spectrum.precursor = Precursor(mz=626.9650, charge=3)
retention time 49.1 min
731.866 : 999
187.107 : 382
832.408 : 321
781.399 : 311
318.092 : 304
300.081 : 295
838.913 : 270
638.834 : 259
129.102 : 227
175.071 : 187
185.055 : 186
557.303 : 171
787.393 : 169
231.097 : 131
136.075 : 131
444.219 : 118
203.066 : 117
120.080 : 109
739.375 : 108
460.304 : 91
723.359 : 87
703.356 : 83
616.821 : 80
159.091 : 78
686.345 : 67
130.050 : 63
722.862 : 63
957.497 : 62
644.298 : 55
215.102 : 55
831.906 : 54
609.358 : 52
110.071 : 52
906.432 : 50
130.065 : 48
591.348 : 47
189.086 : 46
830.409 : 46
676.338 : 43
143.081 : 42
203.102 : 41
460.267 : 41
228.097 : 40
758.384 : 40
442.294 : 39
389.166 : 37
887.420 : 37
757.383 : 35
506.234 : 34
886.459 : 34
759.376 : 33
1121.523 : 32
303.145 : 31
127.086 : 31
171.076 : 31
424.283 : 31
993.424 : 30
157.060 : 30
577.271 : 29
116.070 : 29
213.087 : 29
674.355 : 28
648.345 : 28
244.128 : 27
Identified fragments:
231.097  y(2) +PD
444.219  y(4) +GR
557.303  y(5) +L
686.345  y(6) +E
787.393  y(7) +T
886.459  y(8) +V
957.497  y(9) +A
638.834  y(11)++ +YR
703.356  y(12)++ +E
731.866  y(13)++ +G
781.399  y(14)++ +V
838.913  y(15)++ +D
203.066  b(2) +DS
318.092  b(3) +D
993.424  b(9)
213.087  y(2)-H2O
722.862  y(13)-H2O++
723.359  y(13)-NH3++
185.055  b(2)-H2O
300.081  b(3)-H2O
175.071  a(2)
187.107  int(DV-CO)
215.102  int(DV)
506.234  int(GEYR)
136.075  imm Y
Top candidate: DSDVGEYRAVTELGRPD (confidence 99%)
Molecular formula: C78H123N23O31; Mass error: -1.3 ppm; Share of listed intensity explained: 67%; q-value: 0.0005; Species: Homo sapiens; Measured neutral mass: 1877.873 Da; Order not fixed by the main ion series: D1-S2, Y7-R8, G14-R15, P16-D17

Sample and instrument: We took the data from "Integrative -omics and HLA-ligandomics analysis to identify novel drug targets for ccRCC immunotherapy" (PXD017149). Organism of origin: Homo sapiens. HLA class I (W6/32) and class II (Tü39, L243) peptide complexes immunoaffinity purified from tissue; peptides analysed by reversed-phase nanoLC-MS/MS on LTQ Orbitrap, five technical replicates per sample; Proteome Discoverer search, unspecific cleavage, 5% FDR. Experimental condition: material: tumor tissue; clinical group: clear cell renal cell carcinoma; extract: HLA class II peptides (Tü39 and L243 immunoprecipitation). Which protease was used? None; the peptides were measured undigested. The instrument in this experiment was LTQ Orbitrap; ions were fragmented by HCD.